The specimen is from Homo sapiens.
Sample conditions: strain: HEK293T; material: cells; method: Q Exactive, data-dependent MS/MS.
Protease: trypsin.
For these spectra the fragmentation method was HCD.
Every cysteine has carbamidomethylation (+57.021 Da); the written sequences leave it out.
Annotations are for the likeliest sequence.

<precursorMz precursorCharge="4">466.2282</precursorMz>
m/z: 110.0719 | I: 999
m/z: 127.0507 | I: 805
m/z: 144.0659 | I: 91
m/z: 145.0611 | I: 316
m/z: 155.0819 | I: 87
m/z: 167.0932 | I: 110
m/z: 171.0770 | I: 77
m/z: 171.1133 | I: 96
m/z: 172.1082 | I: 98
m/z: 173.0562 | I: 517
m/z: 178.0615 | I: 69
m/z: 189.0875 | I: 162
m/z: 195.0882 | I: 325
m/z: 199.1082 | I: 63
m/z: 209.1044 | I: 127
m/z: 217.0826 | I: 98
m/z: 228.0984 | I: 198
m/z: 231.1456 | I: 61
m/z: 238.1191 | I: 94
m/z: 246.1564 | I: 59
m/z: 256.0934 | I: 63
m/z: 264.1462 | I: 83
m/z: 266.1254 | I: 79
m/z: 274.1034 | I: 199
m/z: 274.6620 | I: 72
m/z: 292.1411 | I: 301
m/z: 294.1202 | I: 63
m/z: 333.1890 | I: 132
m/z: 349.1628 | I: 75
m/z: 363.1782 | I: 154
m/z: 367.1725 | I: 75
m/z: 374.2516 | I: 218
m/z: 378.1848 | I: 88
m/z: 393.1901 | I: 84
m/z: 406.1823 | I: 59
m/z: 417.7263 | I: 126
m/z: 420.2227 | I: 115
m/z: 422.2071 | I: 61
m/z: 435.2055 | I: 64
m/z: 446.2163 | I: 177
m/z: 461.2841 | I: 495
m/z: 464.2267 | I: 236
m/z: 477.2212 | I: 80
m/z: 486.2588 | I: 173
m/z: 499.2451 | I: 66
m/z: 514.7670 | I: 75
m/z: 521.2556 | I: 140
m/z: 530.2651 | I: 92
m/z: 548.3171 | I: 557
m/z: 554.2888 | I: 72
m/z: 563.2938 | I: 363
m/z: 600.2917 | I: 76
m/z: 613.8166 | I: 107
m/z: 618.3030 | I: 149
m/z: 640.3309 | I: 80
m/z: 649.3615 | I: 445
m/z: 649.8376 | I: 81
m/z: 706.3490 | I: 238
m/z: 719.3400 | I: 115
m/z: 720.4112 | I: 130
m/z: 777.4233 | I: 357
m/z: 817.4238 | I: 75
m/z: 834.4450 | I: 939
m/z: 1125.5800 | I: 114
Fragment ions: 110.0719 = imm. H, 145.0611 = a2, 155.0819 = int(PG), 167.0932 = int(GH-28), 171.0770 = int(TS-18), 171.1133 = int(TP-28), 173.0562 = b2, 189.0875 = int(TS), 195.0882 = int(GH), 199.1082 = int(TP), 209.1044 = int(HA), 217.0826 = int(DT), 231.1456 = y4^2, 256.0934 = b3-18, 266.1254 = int(GHA), 274.1034 = b3, 274.6620 = y5^2, 292.1411 = int(PGH), 349.1628 = int(PGHG), 363.1782 = int(PGHA), 367.1725 = int(GHAT), 374.2516 = y3, 393.1901 = int(TPGH), 406.1823 = int(PGHGG), 417.7263 = y9^2, 461.2841 = y4, 464.2267 = int(PGHAT), 477.2212 = int(PGHGGA), 486.2588 = y10^2, 514.7670 = y11^2, 548.3171 = y5, 554.2888 = y12-18^2, 563.2938 = y12^2, 613.8166 = y13^2, 640.3309 = y14-18^2, 649.3615 = y6, 777.4233 = y8, 817.4238 = y9-17, 834.4450 = y9, 1125.5800 = y12
Leading candidate: GDTPGHATPGHGGATSSARK, 99%
PTMs: none | Calculated mass: 1860.8827 Da | Backbone bonds with an ion: 12 of 19 | Source protein: Splicing factor 3B subunit 1 (SF3B1, O75533) | Species: Homo sapiens | Observed mass: 1860.884 Da | Order taken from the database: G1-D2, P4-A7, G13-A14, A18-K20